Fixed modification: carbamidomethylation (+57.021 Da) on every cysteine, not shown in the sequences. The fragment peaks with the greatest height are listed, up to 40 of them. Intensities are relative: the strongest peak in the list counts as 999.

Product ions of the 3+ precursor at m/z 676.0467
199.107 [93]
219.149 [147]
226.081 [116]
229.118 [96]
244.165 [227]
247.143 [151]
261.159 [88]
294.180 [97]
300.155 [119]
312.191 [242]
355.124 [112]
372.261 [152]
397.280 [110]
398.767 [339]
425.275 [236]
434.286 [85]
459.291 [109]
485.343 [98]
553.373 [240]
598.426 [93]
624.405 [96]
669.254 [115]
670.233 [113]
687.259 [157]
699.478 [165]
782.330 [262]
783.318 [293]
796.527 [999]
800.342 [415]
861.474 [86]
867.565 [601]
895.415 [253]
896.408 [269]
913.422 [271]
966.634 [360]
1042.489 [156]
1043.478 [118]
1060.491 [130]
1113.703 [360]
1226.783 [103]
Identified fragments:
244.17  y2 +PK
372.26  y3 +K
485.34  y4 +L
598.43  y5 +L
699.48  y6 +T
796.53  y7 +P
398.77  y7++
867.57  y8 +A
434.29  y8++
966.63  y9 +V
1113.70  y10 +F
1226.78  y11 +I
687.26  b6
800.34  b7 +I
913.42  b8 +I
1060.49  b9 +F
425.28  y8-H2O++
226.08  b2-NH3
355.12  b3-NH3
669.25  b6-H2O
670.23  b6-NH3
782.33  b7-H2O
783.32  b7-NH3
895.42  b8-H2O
1042.49  b9-H2O
199.11  internal PT
219.15  internal FV-CO
247.14  internal FV
261.16  internal IF
294.18  internal PTL-H2O
300.16  internal GEI
312.19  internal PTL
553.37  internal PTLLK
Peptide: QNEEGEIIFVAPTLLKPK, 99%
PTMs: none
Share of listed intensity explained: 89%
Backbone bonds with an ion: 11 of 17
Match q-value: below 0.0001
Source protein: Glucose-methanol-choline oxidoreductase N-terminal domain-containing protein (A0A7M7IUA2)
Location: 527-544
Order taken from the database: Q1-E6, P17-K18

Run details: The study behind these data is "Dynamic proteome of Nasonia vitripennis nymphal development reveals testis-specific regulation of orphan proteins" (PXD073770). Origin (species): Nasonia vitripennis. Digestion of the proteins employed trypsin. The experiment used Q Exactive HF as its mass spectrometer.